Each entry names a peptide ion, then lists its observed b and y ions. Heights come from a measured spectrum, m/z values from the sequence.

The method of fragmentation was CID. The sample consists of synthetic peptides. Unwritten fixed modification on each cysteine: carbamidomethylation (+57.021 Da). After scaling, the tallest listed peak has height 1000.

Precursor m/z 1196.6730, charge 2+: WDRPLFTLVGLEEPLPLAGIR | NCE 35
345.224 [3] y3,
416.262 [10] y4,
458.215 [34] b3,
529.346 [4] y5,
547.814 [4] y10^2,
555.267 [5] b4,
593.324 [2] b10^2,
626.398 [25] y6,
668.352 [5] b5,
682.401 [2] y13^2,
714.388 [6] b12^2,
789.467 [3] y15^2,
815.420 [19] b6,
827.435 [6] b14^2,
836.535 [313] y8,
883.977 [17] b15^2,
916.468 [15] b7,
919.543 [24] y17^2,
965.578 [160] y9,
968.069 [10] y18^2,
989.046 [5] b17^2,
1024.564 [19] b18^2,
1029.552 [26] b8,
1046.120 [1000] y19^2,
1053.075 [32] b19^2,
1094.620 [58] y10,
1103.633 [34] y20^2,
1128.620 [51] b9,
1185.641 [13] b10,
1207.704 [25] y11,
1264.726 [153] y12,
1298.726 [27] b11,
1363.794 [75] y13,
1427.768 [154] b12,
1476.878 [74] y14,
1556.811 [189] b13,
1577.926 [60] y15,
1724.995 [32] y16,
1766.948 [63] b15,
1838.079 [10] y17,
1864.000 [5] b16,
1935.131 [164] y18,
1977.084 [9] b17

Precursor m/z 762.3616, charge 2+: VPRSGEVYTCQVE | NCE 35
247.129 [29] y2,
353.230 [33] b3,
363.201 [4] b7^2,
375.187 [22] y3,
440.262 [13] b4,
495.256 [6] b9^2,
497.283 [12] b5,
535.218 [61] y4,
575.271 [31] b10^2,
626.326 [136] b6,
636.266 [97] y5,
639.301 [680] b11^2,
664.301 [7] y11^2,
688.835 [1000] b12^2,
712.827 [161] y12^2,
725.394 [257] b7,
799.329 [124] y6,
888.457 [266] b8,
898.398 [46] y7,
989.505 [169] b9,
1027.440 [6] y8,
1084.462 [12] y9,
1149.536 [105] b10,
1171.494 [21] y10,
1277.594 [130] b11,
1327.595 [12] y11,
1376.663 [9] b12,
1424.647 [2] y12

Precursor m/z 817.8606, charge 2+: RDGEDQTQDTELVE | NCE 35
247.129 [21] y2,
272.135 [5] b2,
329.157 [2] b3,
360.213 [17] y3,
458.199 [28] b4,
489.255 [9] y4,
523.213 [3] b9^2,
573.226 [43] b5,
573.737 [43] b10^2,
590.303 [10] y5,
638.258 [125] b11^2,
694.800 [566] b12^2,
701.285 [41] b6,
705.330 [11] y6,
744.334 [1000] b13^2,
802.333 [26] b7,
833.389 [7] y7,
930.391 [78] b8,
934.436 [16] y8,
1045.418 [50] b9,
1062.495 [13] y9,
1146.466 [37] b10,
1177.522 [5] y10,
1275.508 [106] b11,
1306.564 [1] y11,
1363.586 [2] y12,
1388.592 [150] b12,
1478.613 [1] y13,
1487.661 [6] b13

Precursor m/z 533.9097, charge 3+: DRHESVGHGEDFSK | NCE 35
205.101 [10] b3^2,
234.145 [43] y2,
269.622 [20] b4^2,
272.135 [43] b2,
313.138 [61] b5^2,
313.145 [61] y5^2,
341.656 [27] y6^2,
362.672 [39] b6^2,
381.213 [456] y3,
391.183 [82] b7^2,
409.194 [47] b3,
410.185 [308] y7^2,
438.696 [250] y8^2,
459.712 [336] b8^2,
488.223 [123] b9^2,
488.230 [123] y9^2,
538.237 [28] b4,
552.745 [176] b10^2,
596.267 [42] y11^2,
610.258 [1000] b11^2,
625.269 [101] b5,
625.283 [101] y5,
664.797 [87] y12^2,
682.304 [465] y6,
683.792 [249] b12^2,
724.337 [180] b6,
727.308 [361] b13^2,
781.359 [254] b7,
819.363 [76] y7,
876.385 [122] y8,
918.418 [13] b8,
975.439 [8] b9,
975.453 [8] y9,
1062.485 [2] y10,
1219.509 [1] b11

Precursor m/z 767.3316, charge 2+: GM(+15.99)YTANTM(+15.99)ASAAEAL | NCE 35
332.182 [230] y3,
368.127 [253] b3,
403.219 [227] y4,
469.175 [456] b4,
474.256 [239] y5,
540.212 [485] b5,
561.288 [399] y6,
632.325 [691] y7,
654.255 [788] b6,
755.303 [157] b7,
779.360 [241] y8,
880.408 [1000] y9,
902.338 [528] b8,
973.375 [658] b9,
994.451 [898] y10,
1060.407 [348] b10,
1065.488 [464] y11,
1131.445 [657] b11,
1166.536 [279] y12,
1202.482 [851] b12,
1329.599 [11] y13,
1331.524 [916] b13,
1402.561 [49] b14

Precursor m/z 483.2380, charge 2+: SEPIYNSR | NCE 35
175.119 [4] y1,
217.082 [89] b2,
262.151 [5] y2,
270.132 [1] y4^2,
314.135 [7] b3,
375.201 [1000] y6^2,
427.219 [18] b4,
439.722 [19] y7^2,
539.257 [31] y4,
590.282 [13] b5,
652.341 [15] y5,
704.325 [6] b6,
749.394 [267] y6,
791.357 [2] b7,
878.437 [1] y7

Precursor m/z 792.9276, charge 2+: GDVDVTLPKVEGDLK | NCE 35
260.197 [97] y2,
272.124 [20] b3,
375.224 [4] y3,
387.151 [113] b4,
432.245 [53] y4,
443.256 [20] y8^2,
486.219 [93] b5,
499.798 [4] y9^2,
550.322 [39] y10^2,
561.288 [56] y5,
577.309 [7] b11^2,
587.267 [76] b6,
599.856 [177] y11^2,
605.819 [1] b12^2,
657.369 [117] y12^2,
660.356 [57] y6,
663.333 [6] b13^2,
700.351 [114] b7,
706.903 [420] y13^2,
719.875 [10] b14^2,
764.417 [10] y14^2,
788.451 [1] y7,
885.504 [1000] y8,
925.499 [6] b9,
998.588 [243] y9,
1024.567 [57] b10,
1099.636 [529] y10,
1153.610 [120] b11,
1198.704 [58] y11,
1210.631 [9] b12,
1313.731 [32] y12,
1325.658 [420] b13,
1438.742 [67] b14

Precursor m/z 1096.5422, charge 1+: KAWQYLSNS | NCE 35
307.125 [5] y3,
386.219 [83] b3,
420.209 [12] y4,
514.277 [93] b4,
583.272 [69] y5,
677.341 [291] b5,
711.331 [80] y6,
790.425 [1000] b6,
877.457 [625] b7,
897.410 [159] y7,
968.447 [43] y8,
991.500 [975] b8

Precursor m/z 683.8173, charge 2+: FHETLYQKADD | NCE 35
249.072 [22] y2,
285.135 [459] b2,
320.109 [21] y3,
370.167 [2] y6^2,
396.190 [63] b6^2,
414.177 [259] b3,
448.204 [187] y4,
460.219 [1] b7^2,
477.232 [15] y8^2,
515.225 [76] b4,
524.267 [41] b8^2,
541.754 [13] y9^2,
559.785 [420] b9^2,
576.262 [81] y5,
610.283 [397] y10^2,
617.299 [1000] b10^2,
628.309 [262] b5,
739.326 [373] y6,
791.372 [173] b6,
852.410 [117] y7,
919.431 [233] b7,
953.457 [295] y8,
1047.526 [98] b8,
1082.500 [516] y9,
1118.563 [26] b9,
1219.559 [3] y10,
1233.590 [3] b10